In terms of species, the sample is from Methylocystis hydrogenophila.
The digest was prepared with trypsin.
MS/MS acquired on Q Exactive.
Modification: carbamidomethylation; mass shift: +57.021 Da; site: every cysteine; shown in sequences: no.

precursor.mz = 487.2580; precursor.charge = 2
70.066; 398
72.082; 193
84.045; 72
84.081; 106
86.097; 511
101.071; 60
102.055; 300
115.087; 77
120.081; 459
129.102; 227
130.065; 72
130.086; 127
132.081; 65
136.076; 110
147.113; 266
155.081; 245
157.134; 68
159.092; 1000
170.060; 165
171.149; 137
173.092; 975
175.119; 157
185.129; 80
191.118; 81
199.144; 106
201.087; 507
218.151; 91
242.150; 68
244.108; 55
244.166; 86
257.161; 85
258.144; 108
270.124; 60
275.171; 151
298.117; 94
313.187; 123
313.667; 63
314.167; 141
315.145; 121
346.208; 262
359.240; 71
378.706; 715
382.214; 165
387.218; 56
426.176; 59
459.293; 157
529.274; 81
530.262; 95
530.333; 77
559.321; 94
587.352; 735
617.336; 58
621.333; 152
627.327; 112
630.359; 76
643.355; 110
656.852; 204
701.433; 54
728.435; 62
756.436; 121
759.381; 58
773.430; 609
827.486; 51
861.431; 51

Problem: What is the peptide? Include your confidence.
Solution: AEWGALAQK
Match probability: 99%

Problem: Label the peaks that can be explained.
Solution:
  159.092 imm. W
  173.092 a2+
  587.352 y6+
  378.706 y7-NH3++
  773.430 y7+
  86.097 imm. L/I
  201.087 b2+
  102.055 imm. E
  147.113 y1+
  346.208 y3+
  129.102 y1-H2O+
  459.293 y4+
  275.171 y2+
  130.086 y1-NH3+
  313.187 internal LAQ
  315.145 internal WGA
  258.144 y2-NH3+
  84.081 imm. K-NH3
  257.161 y2-H2O+
  185.129 internal AL
  530.333 y5+
  84.045 imm. E-H2O
  157.134 internal AL-CO
  242.150 internal GAL
  101.071 imm. Q
  426.176 b4-H2O+
  387.218 y7++
  244.108 internal WG

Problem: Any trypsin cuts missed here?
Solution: No missed cleavages.

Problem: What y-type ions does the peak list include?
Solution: y1, y2, y3, y4, y5, y6 and y7.

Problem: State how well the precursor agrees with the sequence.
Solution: The theoretical value, m/z 487.2587, yields a relative error of -1.5 ppm.

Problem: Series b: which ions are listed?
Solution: b2.